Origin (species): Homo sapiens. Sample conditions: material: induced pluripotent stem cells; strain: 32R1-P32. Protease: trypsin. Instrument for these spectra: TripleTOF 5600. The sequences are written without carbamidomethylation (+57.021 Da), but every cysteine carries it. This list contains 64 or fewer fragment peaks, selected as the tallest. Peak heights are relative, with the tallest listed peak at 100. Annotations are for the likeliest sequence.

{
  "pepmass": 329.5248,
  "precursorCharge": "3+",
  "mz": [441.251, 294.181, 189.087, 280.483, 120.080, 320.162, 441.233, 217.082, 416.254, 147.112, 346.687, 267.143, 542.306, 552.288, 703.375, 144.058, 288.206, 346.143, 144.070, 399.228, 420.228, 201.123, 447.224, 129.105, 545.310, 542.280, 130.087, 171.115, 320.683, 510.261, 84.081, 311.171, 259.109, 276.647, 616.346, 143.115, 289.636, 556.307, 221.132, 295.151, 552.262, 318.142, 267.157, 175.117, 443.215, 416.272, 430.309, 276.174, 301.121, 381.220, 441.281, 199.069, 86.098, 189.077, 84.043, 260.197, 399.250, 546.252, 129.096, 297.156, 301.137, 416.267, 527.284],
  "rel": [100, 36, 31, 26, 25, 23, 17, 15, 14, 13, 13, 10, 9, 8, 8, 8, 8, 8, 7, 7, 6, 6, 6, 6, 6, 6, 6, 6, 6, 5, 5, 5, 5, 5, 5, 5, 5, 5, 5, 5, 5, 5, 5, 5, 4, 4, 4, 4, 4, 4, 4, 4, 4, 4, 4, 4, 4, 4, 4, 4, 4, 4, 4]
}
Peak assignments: y1 +R at 175.117, y2 +L at 288.206, y3 +Q at 416.267, y4 +E at 545.310, y5 +A at 616.346, y6 +S at 703.375, b2 +AV at 171.115, immonium L/I at 86.098
Best candidate: AVLSAEQLR [0.90]
Bonds covered: 7 of 8
Protein: Serpin H1 (SERPINH1, P50454)
Location: 95-103
Protein's organism: Homo sapiens